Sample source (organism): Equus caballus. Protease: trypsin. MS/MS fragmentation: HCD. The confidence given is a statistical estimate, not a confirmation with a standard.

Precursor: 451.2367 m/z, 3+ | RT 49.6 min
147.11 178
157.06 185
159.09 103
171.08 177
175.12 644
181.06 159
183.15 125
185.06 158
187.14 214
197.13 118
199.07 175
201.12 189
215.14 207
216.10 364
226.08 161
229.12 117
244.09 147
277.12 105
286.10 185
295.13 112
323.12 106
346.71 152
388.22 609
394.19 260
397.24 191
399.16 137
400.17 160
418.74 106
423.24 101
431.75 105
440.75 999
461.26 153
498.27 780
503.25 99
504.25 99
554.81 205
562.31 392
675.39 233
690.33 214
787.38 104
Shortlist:
1. NEIDSTLTFRR - confident, 99%
Elemental formula: C57H94N18O20
Calculated mass: 1350.6892 Da
Bonds covered: 6 of 10
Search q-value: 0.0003
Fragment annotation: {"y1": 175.12, "internal TL-CO": 187.14, "internal TL-H2O": 197.13, "internal ID-CO": 201.12, "internal TL": 215.14, "a2": 216.10, "b2-H2O": 226.08, "internal ID": 229.12, "b2": 244.09, "y5²⁺": 346.71, "y6²⁺": 397.24, "y7-H2O²⁺": 431.75, "y7²⁺": 440.75, "y3-NH3": 461.26, "y8²⁺": 498.27, "y9²⁺": 554.81, "y4-NH3": 562.31, "y5-NH3": 675.39}